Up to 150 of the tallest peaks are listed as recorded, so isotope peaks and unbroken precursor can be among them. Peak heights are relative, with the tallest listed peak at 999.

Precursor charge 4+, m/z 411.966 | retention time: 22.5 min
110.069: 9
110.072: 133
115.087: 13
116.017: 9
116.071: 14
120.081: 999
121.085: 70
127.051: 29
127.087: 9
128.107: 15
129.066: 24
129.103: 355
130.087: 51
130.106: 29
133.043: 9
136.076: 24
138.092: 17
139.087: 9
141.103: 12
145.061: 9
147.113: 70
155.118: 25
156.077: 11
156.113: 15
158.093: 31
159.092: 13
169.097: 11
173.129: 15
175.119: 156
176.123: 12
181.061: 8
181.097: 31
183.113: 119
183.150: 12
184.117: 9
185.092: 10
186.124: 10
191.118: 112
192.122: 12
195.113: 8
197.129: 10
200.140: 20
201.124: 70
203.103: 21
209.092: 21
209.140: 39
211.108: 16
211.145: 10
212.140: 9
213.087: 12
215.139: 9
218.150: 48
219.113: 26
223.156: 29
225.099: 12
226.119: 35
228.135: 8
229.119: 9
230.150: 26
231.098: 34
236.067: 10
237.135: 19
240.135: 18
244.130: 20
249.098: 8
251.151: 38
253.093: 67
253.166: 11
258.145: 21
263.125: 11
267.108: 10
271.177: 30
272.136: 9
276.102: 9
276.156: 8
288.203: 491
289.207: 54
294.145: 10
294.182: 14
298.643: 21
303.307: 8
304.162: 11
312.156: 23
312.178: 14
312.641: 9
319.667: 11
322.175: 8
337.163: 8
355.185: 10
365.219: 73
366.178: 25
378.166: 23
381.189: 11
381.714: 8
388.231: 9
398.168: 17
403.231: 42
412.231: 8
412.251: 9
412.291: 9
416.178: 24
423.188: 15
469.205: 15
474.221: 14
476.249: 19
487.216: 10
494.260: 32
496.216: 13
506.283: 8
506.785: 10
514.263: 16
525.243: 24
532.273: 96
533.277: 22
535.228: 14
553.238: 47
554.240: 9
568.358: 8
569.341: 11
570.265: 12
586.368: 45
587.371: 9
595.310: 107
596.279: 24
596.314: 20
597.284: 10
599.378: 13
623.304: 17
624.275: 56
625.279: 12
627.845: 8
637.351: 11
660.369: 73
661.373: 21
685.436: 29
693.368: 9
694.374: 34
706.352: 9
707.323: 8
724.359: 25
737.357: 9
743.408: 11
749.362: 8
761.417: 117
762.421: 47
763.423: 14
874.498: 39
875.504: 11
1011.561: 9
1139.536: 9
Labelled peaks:
110.072	Imm-H
120.081	Imm-F
121.085	Imm-F+i
129.066	int AG
158.093	y1-NH3
175.119	y1
176.123	y1+i
191.118	a2
192.122	a2+i
197.129	int LT-H2O
201.124	int DL-CO
212.140	int TK-H2O
215.139	int LT
219.113	b2
223.156	int HL-CO
225.099	int DH-CO
229.119	int DL
230.150	int TK
240.135	int KE-H2O
244.130	int DK
251.151	int HL
253.093	int DH
258.145	int KE
271.177	y2-NH3
288.203	y2
289.207	y2+i
322.175	y5-NH3^2
366.178	int DHL
381.189	int KDH
403.231	y3
416.178	int GDKD
474.221	int TKED
476.249	y12^3
496.216	int DKDH
506.283	y8^2
514.263	y4-H2O
532.273	y4
533.277	y4+i
627.845	y10^2
660.369	y5
661.373	y5+i
743.408	y6-H2O
761.417	y6
762.421	y6+i
763.423	y6+2i
874.498	y7
875.504	y7+i
1011.561	y8
Best candidate: FAGDKDHLTKEDLR [confident, 99%]
Mods: none | Calculated monoisotopic mass: 1643.8267 Da | Share of listed intensity explained: 58% | Bonds covered: 10 of 13 | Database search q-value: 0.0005 | Species: Mus musculus

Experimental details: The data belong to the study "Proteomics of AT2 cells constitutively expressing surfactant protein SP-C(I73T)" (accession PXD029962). This sample is of Mus musculus origin. Proteomic comparison of isolated lung alveolar type 2 cells from postnatal day 21 mice. Mice carry the surfactant protein C I73T knock-in mutation, with or without AT2-specific Emc3 deletion, and are compared with controls. The aim is to see how Emc3 loss changes the proteome altered by the mutation. Experimental condition: strain: C57BL/6J; material: isolated lung alveolar type 2 cells; genotype: Sftpc I73T knock-in (I73T/CreERT). Digested with trypsin. MS/MS on Q Exactive HF, fragmentation by HCD.